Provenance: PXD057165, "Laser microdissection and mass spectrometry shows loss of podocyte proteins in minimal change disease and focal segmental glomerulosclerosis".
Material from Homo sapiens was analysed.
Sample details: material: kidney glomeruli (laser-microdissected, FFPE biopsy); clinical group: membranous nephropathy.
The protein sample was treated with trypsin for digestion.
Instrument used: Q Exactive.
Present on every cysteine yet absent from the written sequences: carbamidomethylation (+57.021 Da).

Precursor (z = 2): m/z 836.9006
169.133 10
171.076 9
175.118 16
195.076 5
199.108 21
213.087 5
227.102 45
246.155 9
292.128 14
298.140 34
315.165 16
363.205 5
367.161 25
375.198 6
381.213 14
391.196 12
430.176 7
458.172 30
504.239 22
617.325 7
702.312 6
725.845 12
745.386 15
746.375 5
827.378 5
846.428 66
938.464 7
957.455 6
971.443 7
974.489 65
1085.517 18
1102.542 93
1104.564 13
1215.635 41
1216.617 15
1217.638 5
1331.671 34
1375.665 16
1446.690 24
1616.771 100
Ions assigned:
m/z 175.118: y(1) +R
m/z 246.155: y(2) +A
m/z 375.198: y(3) +E
m/z 504.239: y(4) +E
m/z 617.325: y(5) +I
m/z 745.386: y(6) +Q
m/z 846.428: y(7) +T
m/z 974.489: y(8) +Q
m/z 1102.542: y(9) +Q
m/z 1215.635: y(10) +L
m/z 1375.665: y(11) +C
m/z 1446.690: y(12) +A
m/z 227.102: b(2) +[Delta:H(2)C(2)]-EA
m/z 298.140: b(3) +A
m/z 458.172: b(4) +C
m/z 827.378: b(7) +LQQ
m/z 957.455: y(8)-NH3
m/z 1085.517: y(9)-NH3
m/z 199.108: a(2)
m/z 430.176: a(4)
Proposed sequence: [Delta:H(2)C(2)]-EAACLQQTQIEEAR
Match probability: 90%
Modifications: an acetaldehyde adduct on the N-terminus; Bonds covered: 12 of 13; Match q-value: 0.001; Protein: Agrin (AGRN, O00468); Protein's organism: Homo sapiens; Measured neutral mass: 1671.787 Da; Order not fixed by the main ion series: E1-A2